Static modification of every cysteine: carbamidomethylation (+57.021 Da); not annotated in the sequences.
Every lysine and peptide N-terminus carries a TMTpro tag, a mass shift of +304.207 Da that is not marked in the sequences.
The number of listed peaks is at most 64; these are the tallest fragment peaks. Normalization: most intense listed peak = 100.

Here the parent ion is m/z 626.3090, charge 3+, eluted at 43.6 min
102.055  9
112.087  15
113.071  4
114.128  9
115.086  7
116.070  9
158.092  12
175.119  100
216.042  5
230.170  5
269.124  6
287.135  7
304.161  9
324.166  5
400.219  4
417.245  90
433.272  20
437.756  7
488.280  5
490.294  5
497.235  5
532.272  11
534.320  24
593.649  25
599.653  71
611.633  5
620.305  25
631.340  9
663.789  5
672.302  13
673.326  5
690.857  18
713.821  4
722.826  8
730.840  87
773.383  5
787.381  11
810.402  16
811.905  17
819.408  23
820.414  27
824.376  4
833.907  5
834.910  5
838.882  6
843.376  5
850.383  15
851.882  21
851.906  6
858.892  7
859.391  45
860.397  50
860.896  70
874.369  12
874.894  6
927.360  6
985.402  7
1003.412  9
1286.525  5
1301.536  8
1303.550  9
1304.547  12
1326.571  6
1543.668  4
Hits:
1. QTPSREY[Phospho]VDLER (confident)
Modified residues: phosphorylation on Y7
Precursor error: -0.0 ppm
Share of listed intensity explained: 51%
Cleavages seen: 9 of 11
Source protein: Core-binding factor subunit beta (CBFB, Q13951)
Residues: 79-90
Precursor neutral mass: 1875.905 Da
Stretches of unproven order: P3-R5
Peak identities:
mz,ion
175.119,y1
304.161,y2
417.245,y3
532.272,y4
631.340,y5
874.369,y6
1003.412,y7
672.302,y10++
722.826,y11++
433.272,b1
534.320,b2
437.756,b5++
673.326,b8++
730.840,b9++
787.381,b10++
851.906,b11++
158.092,y1-NH3
287.135,y2-NH3
400.219,y3-NH3
985.402,y7-H2O
1326.571,y10-NH3
663.789,y10-NH3++
713.821,y11-H2O++
593.649,parent-H3PO4+++
620.305,parent-H2O+++
102.055,imm(E)
112.087,imm(R-NH3)
216.042,imm(Y(ph))

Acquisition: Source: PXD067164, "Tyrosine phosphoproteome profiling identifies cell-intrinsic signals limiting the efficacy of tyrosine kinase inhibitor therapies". The sample was prepared from Homo sapiens. The sample: material: cultured cancer cells; medium: RPMI-1640 with 10% FBS; extract: phosphotyrosine peptide immunoprecipitation then Fe-NTA enrichment. Digestion of the proteins employed trypsin. Spectra were recorded on Orbitrap Exploris 480 using HCD fragmentation.